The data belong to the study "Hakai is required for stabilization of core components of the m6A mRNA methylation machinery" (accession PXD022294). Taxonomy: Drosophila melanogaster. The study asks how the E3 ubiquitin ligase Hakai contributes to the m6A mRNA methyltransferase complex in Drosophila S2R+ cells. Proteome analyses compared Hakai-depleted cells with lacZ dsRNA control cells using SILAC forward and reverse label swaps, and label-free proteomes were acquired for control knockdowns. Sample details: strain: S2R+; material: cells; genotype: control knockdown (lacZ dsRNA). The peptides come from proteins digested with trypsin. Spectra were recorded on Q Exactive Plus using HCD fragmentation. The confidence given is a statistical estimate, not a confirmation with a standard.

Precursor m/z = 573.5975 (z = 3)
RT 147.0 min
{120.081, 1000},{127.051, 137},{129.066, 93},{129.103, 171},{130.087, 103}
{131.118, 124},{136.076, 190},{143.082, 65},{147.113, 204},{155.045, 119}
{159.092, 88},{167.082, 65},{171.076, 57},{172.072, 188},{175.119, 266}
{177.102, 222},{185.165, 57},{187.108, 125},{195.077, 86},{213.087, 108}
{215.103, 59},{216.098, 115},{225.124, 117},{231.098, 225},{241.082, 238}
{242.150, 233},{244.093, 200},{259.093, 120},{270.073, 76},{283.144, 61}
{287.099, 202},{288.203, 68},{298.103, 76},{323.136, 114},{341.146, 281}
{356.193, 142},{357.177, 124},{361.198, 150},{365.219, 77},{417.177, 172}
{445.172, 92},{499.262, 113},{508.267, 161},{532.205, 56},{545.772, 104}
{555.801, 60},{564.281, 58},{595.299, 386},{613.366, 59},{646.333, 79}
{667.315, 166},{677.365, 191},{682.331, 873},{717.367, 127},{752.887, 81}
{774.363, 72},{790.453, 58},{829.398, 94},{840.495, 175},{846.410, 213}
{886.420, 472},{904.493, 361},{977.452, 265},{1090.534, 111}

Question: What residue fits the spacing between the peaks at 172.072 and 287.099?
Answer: Taking the difference yields 115.027, in agreement with aspartate (D), residue mass 115.027.

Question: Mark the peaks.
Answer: 147.113 = y(1), 499.262 = y(4), 646.333 = y(5), 717.367 = y(6), 846.410 = y(7), 977.452 = y(8), 1090.534 = y(9), 545.772 = y(9)++, 667.315 = y(11)++, 774.363 = y(13)++, 172.072 = b(2), 287.099 = b(3), 129.103 = y(1)-H2O, 130.087 = y(1)-NH3, 155.045 = b(2)-NH3, 270.073 = b(3)-NH3, 357.177 = int NEL, 120.081 = imm(F)

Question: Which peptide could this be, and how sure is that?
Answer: GNDVNELMEAFHSQK
Posterior probability: 99%

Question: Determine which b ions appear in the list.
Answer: b2 and b3.

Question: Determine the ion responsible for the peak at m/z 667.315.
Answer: You are looking at y(11)++ at m/z 667.315, which corresponds to the last 11 residues (NELMEAFHSQK), charge 2+.

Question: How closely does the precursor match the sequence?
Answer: The theoretical value, m/z 573.5983, yields a relative error of -1.3 ppm.